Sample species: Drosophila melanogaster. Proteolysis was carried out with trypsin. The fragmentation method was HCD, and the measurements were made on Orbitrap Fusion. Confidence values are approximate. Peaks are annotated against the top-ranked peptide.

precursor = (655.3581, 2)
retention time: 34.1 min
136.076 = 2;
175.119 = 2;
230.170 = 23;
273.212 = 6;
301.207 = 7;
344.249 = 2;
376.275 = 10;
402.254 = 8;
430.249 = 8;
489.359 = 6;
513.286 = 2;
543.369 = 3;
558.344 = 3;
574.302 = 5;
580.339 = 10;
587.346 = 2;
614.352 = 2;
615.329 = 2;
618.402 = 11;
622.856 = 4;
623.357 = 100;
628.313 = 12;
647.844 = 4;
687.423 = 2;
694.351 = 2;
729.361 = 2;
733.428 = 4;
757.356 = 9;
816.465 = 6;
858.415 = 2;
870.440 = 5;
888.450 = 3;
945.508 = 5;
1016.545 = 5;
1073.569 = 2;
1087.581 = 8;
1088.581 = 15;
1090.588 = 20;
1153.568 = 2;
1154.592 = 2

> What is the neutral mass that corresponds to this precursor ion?
1308.702 Da, found by subtracting 1.00728 from the m/z and multiplying the difference by 2.

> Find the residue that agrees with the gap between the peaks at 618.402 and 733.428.
The residue mass of aspartate (D) is 115.027, which matches the gap of 115.026.

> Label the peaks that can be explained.
623.357 [p-CH4SO 2+]; 230.170 [tag ion]; 628.313 [b4-CH4SO]; 618.402 [y3]; 376.275 [y1]; 757.356 [b5-CH4SO]; 430.249 [b2]; 402.254 [a2]; 301.207 [b1]; 489.359 [y2]; 816.465 [y5-CH4SO]; 273.212 [a1]; 945.508 [y6-CH4SO]; 870.440 [b6-CH4SO]; 733.428 [y4]; 513.286 [b3-CH4SO]

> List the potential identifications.
(+229.16)-AEM(+15.99)DELK(+229.16)
P(correct): 0.99
Other candidates: none

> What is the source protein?
Probable prefoldin subunit 4 (Pfdn4, Q9VRL3), residues 115 to 121; it is shared, with other genes numbering 1.

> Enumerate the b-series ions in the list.
b1 and b2.

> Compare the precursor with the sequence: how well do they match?
That is an error of +1.2 ppm, since the calculated m/z is 655.3573.